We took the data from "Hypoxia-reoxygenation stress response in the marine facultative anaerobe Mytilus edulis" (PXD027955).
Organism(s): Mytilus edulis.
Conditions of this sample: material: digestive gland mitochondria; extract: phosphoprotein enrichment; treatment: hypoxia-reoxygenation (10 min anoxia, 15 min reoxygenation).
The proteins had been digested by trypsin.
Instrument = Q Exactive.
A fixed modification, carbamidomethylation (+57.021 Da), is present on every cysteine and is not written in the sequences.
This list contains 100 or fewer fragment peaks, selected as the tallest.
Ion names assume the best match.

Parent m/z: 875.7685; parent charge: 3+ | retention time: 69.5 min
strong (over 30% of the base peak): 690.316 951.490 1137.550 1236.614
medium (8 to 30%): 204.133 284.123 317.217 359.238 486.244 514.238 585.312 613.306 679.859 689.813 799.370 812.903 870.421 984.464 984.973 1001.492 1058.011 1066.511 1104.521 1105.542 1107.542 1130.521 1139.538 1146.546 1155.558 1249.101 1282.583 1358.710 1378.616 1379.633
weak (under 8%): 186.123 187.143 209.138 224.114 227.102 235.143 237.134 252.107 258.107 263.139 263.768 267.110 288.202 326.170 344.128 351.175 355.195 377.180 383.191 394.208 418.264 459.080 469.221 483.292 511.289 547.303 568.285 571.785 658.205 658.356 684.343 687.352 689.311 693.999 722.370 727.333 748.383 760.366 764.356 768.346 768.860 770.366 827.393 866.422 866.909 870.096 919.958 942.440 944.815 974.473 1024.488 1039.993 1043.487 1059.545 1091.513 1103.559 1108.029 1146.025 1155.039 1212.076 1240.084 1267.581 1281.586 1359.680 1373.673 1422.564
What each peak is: 204.133 [y2 +GK], 317.217 [y3 +L], 418.264 [y4 +T], 547.303 [y5 +E], 1105.542 [y10], 1358.710 [y12 +PR], 679.859 [y12 2+], 748.383 [y13 2+ +H], 812.903 [y14 2+ +E], 870.421 [y15 2+ +D], 919.958 [y16 2+ +V], 984.464 [y17 2+ +E], 1058.011 [y18 2+ +F], 1107.542 [y19 2+ +V], 1249.101 [y22 2+ +GPE], 186.123 [b2 +KG], 511.289 [b5 +PEV], 658.356 [b6 +F], 394.208 [b7 2+ +E], 1001.492 [b9 +VD], 1130.521 [b10 +E], 1267.581 [b11 +H], 974.473 [b17 2+], 1039.993 [b18 2+ +M], 1104.521 [b19 2+ +E], 1155.039 [b20 2+ +T], 1240.084 [b22 2+ +LG], 1212.076 [y21-NH3 2+], 770.366 [b7-NH3], 1146.025 [b20-H2O 2+], 1146.546 [b20-NH3 2+], 483.292 [a5], 870.096 [p-NH3 3+], 284.123 [int(GPE)], 326.170 [int(PEV)], 383.191 [int(GPEV)], 984.973 [y17 2+ M+1]
Peptide matches:
- KGPEVFEVDEHPRPQTTMETLGK | confident, 99%
PTMs: none
Elemental formula: C114H181N31O38S
Monoisotopic mass: 2624.2905 Da
Precursor mass error: -2.6 ppm
Cleavages seen: 17 of 22